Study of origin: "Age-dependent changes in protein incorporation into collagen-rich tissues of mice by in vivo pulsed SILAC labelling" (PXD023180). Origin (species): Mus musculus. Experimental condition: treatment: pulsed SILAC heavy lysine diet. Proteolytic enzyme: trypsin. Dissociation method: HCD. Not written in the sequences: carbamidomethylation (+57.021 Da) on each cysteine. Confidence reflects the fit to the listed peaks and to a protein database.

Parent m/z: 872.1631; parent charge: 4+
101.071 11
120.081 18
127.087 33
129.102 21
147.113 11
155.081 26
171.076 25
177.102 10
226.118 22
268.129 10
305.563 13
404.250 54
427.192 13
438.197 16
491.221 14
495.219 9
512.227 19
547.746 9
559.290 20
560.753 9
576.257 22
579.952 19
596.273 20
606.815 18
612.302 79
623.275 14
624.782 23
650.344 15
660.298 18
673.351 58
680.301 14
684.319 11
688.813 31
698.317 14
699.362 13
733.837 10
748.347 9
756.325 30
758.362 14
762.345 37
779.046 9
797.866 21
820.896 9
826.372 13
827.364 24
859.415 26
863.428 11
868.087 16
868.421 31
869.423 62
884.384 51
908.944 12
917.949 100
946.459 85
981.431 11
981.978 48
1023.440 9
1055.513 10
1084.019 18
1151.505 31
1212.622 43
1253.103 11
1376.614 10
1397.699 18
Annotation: y1 +K = 147.113; y4 +TGV = 404.250; y7 +PGD = 673.351; y9 +GE = 859.415; y13 = 1212.622; y13++ = 606.815; y15 +GQ = 1397.699; y18++ +GAD = 820.896; y19++ +P = 869.423; y19+++ = 579.952; y20++ +P = 917.949; y20+++ = 612.302; y21++ +G = 946.459; y22++ +A = 981.978; y23++ +F = 1055.513; y24++ +G = 1084.019; y26+++ +PA = 779.046; y28++ +P(ox)G = 1253.103; y29+++ +P = 868.087; b8 = 756.325; b9 +A = 827.364; b10 +G = 884.384; b11 +P = 981.431; b11++ = 491.221; b12++ +P(ox) = 547.746; b13 +G = 1151.505; b13++ = 576.257; b14++ +P = 624.782; b15++ +A = 660.298; b16 +G = 1376.614; b16++ = 688.813; b17++ +F = 762.345; b18++ +A = 797.866; b19++ +G = 826.372; y1-H2O = 129.102; y16-NH3++ = 748.347; y20-H2O++ = 908.944; b16-NH3++ = 680.301; a2 = 101.071; int GP-CO = 127.087; int GP = 155.081; int P(ox)G = 171.076; int QP = 226.118; int GPP(ox) = 268.129; int PPGAD = 438.197; int PPGADG = 495.219; immonium F = 120.081; y29+++ M+1 = 868.421
Suggested sequence: GAP(ox)GDRGEAGPP(ox)GPAGFAGPPGADGQPGAKGEPGDTGVK (60%); or anything else (40%)